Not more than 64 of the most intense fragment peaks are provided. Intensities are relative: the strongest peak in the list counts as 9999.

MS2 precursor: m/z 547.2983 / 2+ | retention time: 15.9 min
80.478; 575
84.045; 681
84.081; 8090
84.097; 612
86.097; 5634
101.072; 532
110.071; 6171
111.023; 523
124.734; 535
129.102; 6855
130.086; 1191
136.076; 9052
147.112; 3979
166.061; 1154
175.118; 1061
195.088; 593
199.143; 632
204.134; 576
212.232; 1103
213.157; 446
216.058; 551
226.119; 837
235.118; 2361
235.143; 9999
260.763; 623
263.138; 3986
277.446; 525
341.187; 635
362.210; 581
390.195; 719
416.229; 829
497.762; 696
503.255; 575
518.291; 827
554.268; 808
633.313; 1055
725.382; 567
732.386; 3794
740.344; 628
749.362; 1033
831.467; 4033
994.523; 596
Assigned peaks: 147.112 -> y1, 390.195 -> y3, 518.291 -> y4, 633.313 -> y5, 732.386 -> y6, 831.467 -> y7, 416.229 -> y7++, 994.523 -> y8, 497.762 -> y8++, 263.138 -> b2, 362.210 -> b3, 129.102 -> y1-H2O, 130.086 -> y1-NH3, 235.143 -> a2, 199.143 -> VV internal, 84.045 -> immonium E-H2O, 84.081 -> immonium K-NH3, 136.076 -> immonium Y
Sequence: VYVVDKNEK (99%)
Modifications: none
Theoretical neutral mass: 1092.5815 Da
Intensity explained: 67%
Cleavages seen: 7 of 8
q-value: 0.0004
Observed mass: 1092.582 Da
Residues whose order the peaks leave open: N7-E8

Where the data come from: Experimental condition: organism: human gut metagenome; material: feces; clinical group: healthy; extract: protein fraction from sequential DNA/RNA/protein extraction, in-gel tryptic digest. Digestion enzyme: trypsin. The instrument in this experiment was Q Exactive HF.